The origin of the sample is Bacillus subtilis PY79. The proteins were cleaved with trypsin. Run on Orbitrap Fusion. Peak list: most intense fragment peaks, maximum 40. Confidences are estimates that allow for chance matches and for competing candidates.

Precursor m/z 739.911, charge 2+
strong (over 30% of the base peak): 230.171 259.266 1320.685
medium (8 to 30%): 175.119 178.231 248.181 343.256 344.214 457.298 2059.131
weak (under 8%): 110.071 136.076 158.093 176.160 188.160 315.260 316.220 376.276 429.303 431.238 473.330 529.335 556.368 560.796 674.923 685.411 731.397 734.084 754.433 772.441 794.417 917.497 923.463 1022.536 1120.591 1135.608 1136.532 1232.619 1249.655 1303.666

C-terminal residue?
Arginine [R].

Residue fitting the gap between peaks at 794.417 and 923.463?
It works out to 129.046, which fits glutamate (E) (residue mass 129.043).

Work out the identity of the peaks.
y1 175.12
y7 794.42
y8 923.46
y9 1022.54
y10 1135.61
b1 344.21
b2 457.30
b3 556.37
b4 685.41
b5 772.44
b8 1120.59
y1-NH3 158.09
b5-H2O 754.43
b6-H2O 917.50
a1 316.22
a2 429.30
precursor-NH3(2+) 731.40
immonium Y 136.08
cleaved tag 230.17

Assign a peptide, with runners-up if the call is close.
[TMT6plex]-NIVESYQGALR (99%)